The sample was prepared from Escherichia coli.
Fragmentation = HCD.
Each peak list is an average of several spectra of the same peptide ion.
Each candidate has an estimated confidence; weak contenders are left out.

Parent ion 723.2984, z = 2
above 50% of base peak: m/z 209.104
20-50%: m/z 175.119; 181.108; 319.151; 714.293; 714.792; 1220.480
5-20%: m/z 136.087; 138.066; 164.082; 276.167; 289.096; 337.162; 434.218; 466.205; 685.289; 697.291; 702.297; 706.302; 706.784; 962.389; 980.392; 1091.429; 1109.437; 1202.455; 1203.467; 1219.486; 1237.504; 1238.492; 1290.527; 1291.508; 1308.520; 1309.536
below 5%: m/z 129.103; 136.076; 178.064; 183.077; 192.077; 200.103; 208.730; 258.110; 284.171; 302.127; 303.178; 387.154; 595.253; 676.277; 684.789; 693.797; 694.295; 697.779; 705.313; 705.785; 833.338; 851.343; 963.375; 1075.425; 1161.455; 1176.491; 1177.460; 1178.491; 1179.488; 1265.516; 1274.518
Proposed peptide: HAQEEM(+15.99)THM(+31.99)QR [0.95]
Chemical formula: C55H88N20O22S2
Matched intensity: 65%
Cleavages seen: 7 of 10
Residues the ladder does not order: H1-A2, M6-H8
Peaks accounted for: b2 = 209.104, a2 = 181.108, b3-H2O = 319.151, prec-NH3++ = 714.792, prec-H2O++ = 714.293, y9-H2O 13C = 1220.480, y1 = 175.119, y9-H2O = 1219.486, y9 = 1237.504, y10-H2O = 1290.527, y10-NH3 = 1291.508, y8-H2O = 1091.429, y9 13C = 1238.492, b3 = 337.162, b4 = 466.205, y8 = 1109.437, b8 = 980.392, y6 = 851.343, y6-H2O = 833.338, b5 = 595.253, y2 = 303.178, int. AQ = 200.103, int. QE = 258.110, int. QEE = 387.154